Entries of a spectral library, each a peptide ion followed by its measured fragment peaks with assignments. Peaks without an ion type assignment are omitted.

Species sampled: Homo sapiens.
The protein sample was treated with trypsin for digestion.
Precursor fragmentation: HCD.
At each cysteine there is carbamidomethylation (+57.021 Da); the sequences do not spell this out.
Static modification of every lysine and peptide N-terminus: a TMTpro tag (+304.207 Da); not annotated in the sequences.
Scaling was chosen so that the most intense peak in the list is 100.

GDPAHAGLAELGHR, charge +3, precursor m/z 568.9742
110.071   100 <H immonium>;
112.087   2 <R-NH3 immonium>;
158.092   2 <y1-NH3>;
175.119   16 <y1>;
181.108   4 <int AH-CO>;
195.087   2 <int GH>;
209.103   8 <int AH>;
295.150   2 <y2-NH3>;
305.215   3 <tag ion>;
306.156   3 <int PAH>;
352.173   3 <y3-NH3>;
362.237   2 <b1>;
369.198   3 <y3>;
391.710   12 <b5++>;
427.229   5 <b6++>;
455.739   7 <b7++>;
477.264   41 <b2>;
482.282   7 <y4>;
530.784   7 <y10++>;
574.316   5 <b3>;
611.324   4 <y5>;
614.826   3 <y12++>;
617.358   13 <a4>;
645.353   49 <b4>;
682.361   13 <y6>;
795.447   6 <y7>;
835.441   2 <b6-H2O>;
852.466   37 <y8>;
906.478   4 <y9-NH3>;
923.503   39 <y9>;
1060.561   5 <y10>;
1228.656   2 <y12>
Estimated confidence: confident

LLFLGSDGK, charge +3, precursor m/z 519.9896
117.066   4 <int GS-CO>;
120.081   72 <F immonium>;
145.061   7 <int GS>;
171.113   6 <int LG>;
173.055   2 <int DG>;
175.071   5 <int SD-CO>;
203.066   4 <int SD>;
226.164   2 <y1++>;
233.164   5 <int LF-CO>;
261.160   3 <int LF>;
305.215   13 <tag ion>;
375.210   6 <y5-H2O++>;
390.304   10 <a1>;
418.299   47 <b1>;
451.321   19 <y1>;
503.388   6 <a2>;
508.342   55 <y2>;
531.383   100 <b2>;
605.358   6 <y3-H2O>;
623.368   20 <y3>;
650.457   19 <a3>;
678.451   97 <b3>;
710.402   8 <y4>;
749.411   10 <y5-H2O>;
763.540   2 <a4>;
767.422   18 <y5>;
791.536   7 <b4>;
848.559   4 <b5>
Estimated confidence: confident

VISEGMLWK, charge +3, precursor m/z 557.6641
159.092   58 <W immonium>;
305.215   13 <tag ion>;
310.691   25 <y2-NH3++>;
376.289   8 <a1>;
404.283   38 <b1>;
451.321   98 <y1>;
517.368   37 <b2>;
586.390   11 <b3-H2O>;
604.403   12 <b3>;
637.400   73 <y2>;
733.441   17 <b4>;
750.484   11 <y3>;
790.463   100 <b5>;
893.509   18 <a6>;
921.503   42 <b6>;
1034.591   5 <b7>
Estimated confidence: confident

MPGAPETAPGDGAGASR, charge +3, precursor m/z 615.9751
155.081   6 <int PG>;
158.092   3 <y1-NH3>;
175.119   9 <y1>;
199.107   16 <int PE-CO>;
227.102   28 <int PE>;
245.124   3 <y2-NH3>;
270.108   8 <int PGD>;
305.215   6 <tag ion>;
310.139   54 <int PET-H2O>;
327.129   3 <int PGDG>;
328.150   12 <int PET>;
390.209   6 <y4>;
394.188   18 <y9++>;
398.167   3 <int PGDGA>;
399.190   2 <int APET>;
408.261   10 <a1>;
436.256   58 <b1>;
461.246   3 <y5>;
518.267   44 <y6>;
590.330   31 <b3>;
633.294   8 <y7>;
633.372   23 <a4>;
661.367   100 <b4>;
690.315   24 <y8>;
769.357   3 <y9-H2O>;
770.346   7 <y9-NH3>;
787.367   85 <y9>;
858.404   8 <y10>;
887.462   5 <b6>;
959.451   9 <y11>;
960.453   10 <y11 iso1>;
1088.492   3 <y12>;
1089.499   3 <y12 iso1>
Estimated confidence: confident

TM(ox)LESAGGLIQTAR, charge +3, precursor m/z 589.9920
158.092   8 <y1-NH3>;
175.119   30 <y1>;
228.134   8 <int GGL>;
243.133   10 <int LE>;
305.216   14 <tag ion>;
347.203   12 <y3>;
406.263   32 <b1>;
475.261   28 <y4>;
489.300   18 <b2-CH4SO>;
535.288   8 <b2-H2O>;
553.298   100 <b2>;
588.345   33 <y5>;
602.386   9 <b3-CH4SO>;
638.388   10 <a3>;
666.382   45 <b3>;
731.427   10 <b4-CH4SO>;
758.450   23 <y7>;
795.423   12 <b4>;
815.471   60 <y8>;
864.445   8 <b5-H2O>;
886.508   18 <y9>;
973.540   35 <y10>
Estimated confidence: confident